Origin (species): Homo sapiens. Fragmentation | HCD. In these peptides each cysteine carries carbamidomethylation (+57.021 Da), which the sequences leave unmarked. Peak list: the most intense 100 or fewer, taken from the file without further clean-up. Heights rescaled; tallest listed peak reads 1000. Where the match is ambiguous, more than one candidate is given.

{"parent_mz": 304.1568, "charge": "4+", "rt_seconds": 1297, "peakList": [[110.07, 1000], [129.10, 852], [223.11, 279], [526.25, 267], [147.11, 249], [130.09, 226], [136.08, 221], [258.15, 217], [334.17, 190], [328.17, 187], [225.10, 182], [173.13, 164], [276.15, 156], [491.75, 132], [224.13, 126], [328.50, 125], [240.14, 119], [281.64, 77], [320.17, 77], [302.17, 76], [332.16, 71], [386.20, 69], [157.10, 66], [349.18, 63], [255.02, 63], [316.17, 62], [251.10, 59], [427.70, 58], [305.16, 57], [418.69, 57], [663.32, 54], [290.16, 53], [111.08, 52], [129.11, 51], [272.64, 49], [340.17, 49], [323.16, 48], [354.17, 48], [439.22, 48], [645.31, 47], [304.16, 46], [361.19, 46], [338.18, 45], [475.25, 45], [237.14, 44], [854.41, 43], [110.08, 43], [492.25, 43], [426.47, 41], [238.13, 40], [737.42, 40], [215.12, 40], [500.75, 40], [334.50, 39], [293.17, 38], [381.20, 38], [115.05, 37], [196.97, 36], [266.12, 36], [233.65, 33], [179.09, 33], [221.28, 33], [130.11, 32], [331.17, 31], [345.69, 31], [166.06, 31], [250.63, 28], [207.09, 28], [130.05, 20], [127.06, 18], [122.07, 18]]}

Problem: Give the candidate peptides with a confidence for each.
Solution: GGVHSLHSYEK
Conf.: 99%

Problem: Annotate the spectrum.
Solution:
ion	m/z
y1	147.11
y3	439.22
y4	526.25
y5	663.32
y5++	332.16
y8++	500.75
y8+++	334.17
y10+++	386.20
b2	115.05
y1-H2O	129.10
y1-NH3	130.09
y2-H2O	258.15
y5-H2O	645.31
y5-H2O++	323.16
y8-H2O++	491.75
int GV	157.10
int HS-H2O	207.09
int SY-CO	223.11
int HS	225.10
int VH	237.14
int SY	251.10
int HSL-H2O	320.17
int HSL	338.18
imm. H	110.07
imm. Y	136.08
imm. H iso1	111.08
y8+++ iso1	334.50
y8-H2O++ iso1	492.25

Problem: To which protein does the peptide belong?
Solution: Inosine-5'-monophosphate dehydrogenase 2 (IMPDH2, P12268), residues 501 to 511.

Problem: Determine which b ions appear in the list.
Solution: b2.